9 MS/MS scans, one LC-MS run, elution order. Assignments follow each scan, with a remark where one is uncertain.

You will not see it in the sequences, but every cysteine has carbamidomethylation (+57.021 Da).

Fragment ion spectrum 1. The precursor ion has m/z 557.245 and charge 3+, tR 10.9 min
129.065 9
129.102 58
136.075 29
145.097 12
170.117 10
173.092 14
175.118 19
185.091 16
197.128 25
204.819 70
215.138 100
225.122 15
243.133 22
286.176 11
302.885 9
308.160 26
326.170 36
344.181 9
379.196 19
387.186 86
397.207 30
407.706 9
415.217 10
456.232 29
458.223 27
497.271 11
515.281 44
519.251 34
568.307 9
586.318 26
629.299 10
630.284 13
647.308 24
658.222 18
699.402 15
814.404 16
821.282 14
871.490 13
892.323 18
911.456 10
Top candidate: EDCDRYALQSQQ[Deamidated]R
Certainty: tentative
Other possibilities: EDCDRYALQSQ[Deamidated]QR, doubtful
Protein match: 3-ketoacyl-CoA thiolase, mitochondrial (Acaa2, Q8BWT1)
Fragment matches, taking the likeliest candidate:
y4	519.251
immonium Y	136.075
y5	647.308
y1	175.118
b5-H2O	658.222
b7-H2O	892.323
y7-NH3	814.404
b6-H2O	821.282
y5-NH3	630.284
y5-H2O	629.299
y7-NH3^2+	407.706

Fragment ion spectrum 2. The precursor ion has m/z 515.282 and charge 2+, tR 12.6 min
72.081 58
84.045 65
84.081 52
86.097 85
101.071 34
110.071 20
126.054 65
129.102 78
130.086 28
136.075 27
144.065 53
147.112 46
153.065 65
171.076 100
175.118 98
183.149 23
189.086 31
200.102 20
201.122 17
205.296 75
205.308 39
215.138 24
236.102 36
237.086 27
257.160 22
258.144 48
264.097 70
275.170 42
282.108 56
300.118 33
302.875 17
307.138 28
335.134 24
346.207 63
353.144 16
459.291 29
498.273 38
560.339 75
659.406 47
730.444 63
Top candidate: [Acetyl]-EQAVTLAQK
Certainty: tentative
Other possibilities: n/a
Fragment matches:
immonium L/I	86.097
y1-H2O	129.102
y5	560.339
immonium E-H2O	84.045
y3	346.207
y7	730.444
immonium V	72.081
b2-H2O	282.108
a1	144.065
immonium K-NH3	84.081
y2-NH3	258.144
y6	659.406
y1	147.112
y2	275.170
immonium Q	101.071
b2	300.118
y4	459.291
y1-NH3	130.086
int TL	215.138
y2-H2O	257.160
int QA	200.102
int VT	201.122
b3-H2O	353.144

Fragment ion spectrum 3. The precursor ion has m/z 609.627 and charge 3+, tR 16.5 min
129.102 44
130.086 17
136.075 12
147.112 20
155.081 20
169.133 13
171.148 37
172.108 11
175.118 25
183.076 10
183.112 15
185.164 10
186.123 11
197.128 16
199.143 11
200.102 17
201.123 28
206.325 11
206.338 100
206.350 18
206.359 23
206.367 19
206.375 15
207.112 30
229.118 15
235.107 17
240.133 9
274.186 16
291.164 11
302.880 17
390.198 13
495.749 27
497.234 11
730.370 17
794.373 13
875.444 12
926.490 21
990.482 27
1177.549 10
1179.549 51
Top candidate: QADLSFSSPVEM[Oxidation]KNEK isolated at M+1
Certainty: fairly confident
Other possibilities: n/a
Monoisotopic mass: 1824.8564 Da | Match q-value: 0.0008 | Protein match: Heterogeneous nuclear ribonucleoproteins C1/C2 (Hnrnpc, Q9Z204)
Fragment matches:
y1-H2O	129.102
y8^2+	495.749
y8	990.482
y8-CH4SO	926.490
y1	147.112
y1-NH3	130.086
y6-CH4SO	730.370
b2	200.102
y6	794.373
y3	390.198
a2	172.108
b5-H2O	497.234
b2-NH3	183.076

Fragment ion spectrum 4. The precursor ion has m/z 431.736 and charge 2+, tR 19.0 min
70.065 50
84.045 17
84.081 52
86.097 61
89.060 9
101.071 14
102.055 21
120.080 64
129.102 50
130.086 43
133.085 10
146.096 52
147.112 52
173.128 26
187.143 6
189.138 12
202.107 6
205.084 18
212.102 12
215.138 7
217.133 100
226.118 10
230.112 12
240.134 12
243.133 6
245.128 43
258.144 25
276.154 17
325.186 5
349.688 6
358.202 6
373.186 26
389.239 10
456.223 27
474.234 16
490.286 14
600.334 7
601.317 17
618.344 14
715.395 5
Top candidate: unidentified

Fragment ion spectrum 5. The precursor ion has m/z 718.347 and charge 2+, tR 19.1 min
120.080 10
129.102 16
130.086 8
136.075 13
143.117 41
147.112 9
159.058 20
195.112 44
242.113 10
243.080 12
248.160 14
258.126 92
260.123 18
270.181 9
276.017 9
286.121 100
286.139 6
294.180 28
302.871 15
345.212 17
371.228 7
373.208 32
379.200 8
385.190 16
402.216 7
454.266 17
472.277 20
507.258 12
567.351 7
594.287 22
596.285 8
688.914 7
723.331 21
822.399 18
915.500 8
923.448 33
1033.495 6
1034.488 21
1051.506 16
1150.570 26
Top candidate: [Delta:H(2)C(2)]-VCVQTVESGAMTK
Certainty: fairly confident
Other possibilities: n/a
Monoisotopic mass: 1434.6847 Da | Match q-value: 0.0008 | Protein match: Isocitrate dehydrogenase [NADP], mitochondrial (Idh2, P54071)
Fragment matches:
b2	286.121
a2	258.126
y9	923.448
y11	1150.570
y6	594.287
y10-NH3	1034.488
y7	723.331
y8	822.399
y1-H2O	129.102
y10	1051.506
b3	385.190
y2	248.160
y5	507.258
y1	147.112
y1-NH3	130.086
b5-H2O	596.285
y3	379.200
y10-H2O	1033.495

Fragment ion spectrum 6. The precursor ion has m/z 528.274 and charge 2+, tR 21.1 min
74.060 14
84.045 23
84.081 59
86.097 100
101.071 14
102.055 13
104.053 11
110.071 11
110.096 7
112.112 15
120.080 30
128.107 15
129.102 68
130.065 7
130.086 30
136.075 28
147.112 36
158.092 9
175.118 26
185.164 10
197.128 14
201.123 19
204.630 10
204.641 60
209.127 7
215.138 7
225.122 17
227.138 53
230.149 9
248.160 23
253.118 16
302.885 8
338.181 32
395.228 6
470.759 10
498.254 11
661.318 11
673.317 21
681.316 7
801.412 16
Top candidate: [Delta:H(2)C(2)]-DLKDYFTK
Certainty: leaning
Other possibilities: n/a
Fragment matches:
immonium L/I	86.097
y1-H2O	129.102
immonium K-NH3	84.081
a2	227.138
y1	147.112
y1-NH3	130.086
immonium F	120.080
immonium Y	136.075
y2	248.160
y5	673.317
y6	801.412
immonium T	74.060
b4	498.254
b5	661.318
y2-H2O	230.149
y3	395.228

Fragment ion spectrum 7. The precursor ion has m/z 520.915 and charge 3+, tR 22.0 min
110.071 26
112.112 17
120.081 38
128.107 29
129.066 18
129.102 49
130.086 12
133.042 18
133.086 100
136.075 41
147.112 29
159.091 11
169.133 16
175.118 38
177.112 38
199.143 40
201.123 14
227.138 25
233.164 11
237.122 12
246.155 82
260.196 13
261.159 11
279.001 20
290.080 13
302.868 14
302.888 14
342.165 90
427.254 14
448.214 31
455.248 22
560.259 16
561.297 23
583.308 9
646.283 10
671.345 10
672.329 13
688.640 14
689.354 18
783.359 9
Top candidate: [Delta:H(2)C(2)]-SLDIQCEQLSDAR
Certainty: fairly confident
Other possibilities: n/a
Monoisotopic mass: 1559.7250 Da | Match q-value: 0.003 | Protein match: Ribonuclease inhibitor (Rnh1, Q91VI7)
Fragment matches:
b3	342.165
y2	246.155
a2	199.143
y1	175.118
y4	448.214
b2	227.138
y5	561.297
b4	455.248
y6	689.354
immonium C(cam)	133.042
a4	427.254
y6-NH3	672.329
y6-H2O	671.345
b5	583.308

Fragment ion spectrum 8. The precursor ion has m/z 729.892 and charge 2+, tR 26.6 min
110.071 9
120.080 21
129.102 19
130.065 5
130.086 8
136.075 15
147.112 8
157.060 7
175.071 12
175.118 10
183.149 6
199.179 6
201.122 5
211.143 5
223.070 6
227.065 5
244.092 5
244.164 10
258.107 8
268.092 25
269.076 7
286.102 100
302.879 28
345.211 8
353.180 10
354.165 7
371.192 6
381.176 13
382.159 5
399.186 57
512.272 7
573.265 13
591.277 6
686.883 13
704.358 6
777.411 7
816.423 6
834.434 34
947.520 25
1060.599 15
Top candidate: [Acetyl]-DQLLLGPTYATPK
Certainty: leaning
Other possibilities: n/a
Fragment matches:
b2	286.102
b3	399.186
y8	834.434
y9	947.520
b2-H2O	268.092
y1-H2O	129.102
y10	1060.599
immonium Y	136.075
b3-H2O	381.176
y2	244.164
y1-NH3	130.086
y3	345.211
a2	258.107
y1	147.112
y7	777.411
b2-NH3	269.076
b4	512.272
a3	371.192
y8-H2O	816.423
b3-NH3	382.159

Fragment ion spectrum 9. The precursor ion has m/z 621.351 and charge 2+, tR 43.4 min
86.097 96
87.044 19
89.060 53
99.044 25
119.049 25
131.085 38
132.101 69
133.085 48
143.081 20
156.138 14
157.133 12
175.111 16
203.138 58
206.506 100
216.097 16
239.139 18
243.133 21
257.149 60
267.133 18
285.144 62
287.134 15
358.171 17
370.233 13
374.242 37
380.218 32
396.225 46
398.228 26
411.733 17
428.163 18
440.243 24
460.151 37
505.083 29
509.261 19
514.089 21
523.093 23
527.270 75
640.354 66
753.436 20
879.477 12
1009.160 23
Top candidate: [Acetyl]-ELIEIISGAAAL
Certainty: leaning
Other possibilities: n/a
Fragment matches:
immonium L/I	86.097
b4	527.270
y1	132.101
b5	640.354
b2	285.144
a2	257.149
y2	203.138
b3-H2O	380.218
b3	398.228
int IE	243.133
int AA	143.081
b6	753.436
b4-H2O	509.261
b2-H2O	267.133
int SGA	216.097
int SGAA	287.134
a3	370.233
b8-H2O	879.477

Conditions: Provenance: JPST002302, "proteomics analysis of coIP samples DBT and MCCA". Sample: Mus musculus. Recorded for this sample: genotype: wild type; treatment: IgG control pull-down. Proteins were digested with trypsin. Measured on Q Exactive (HCD).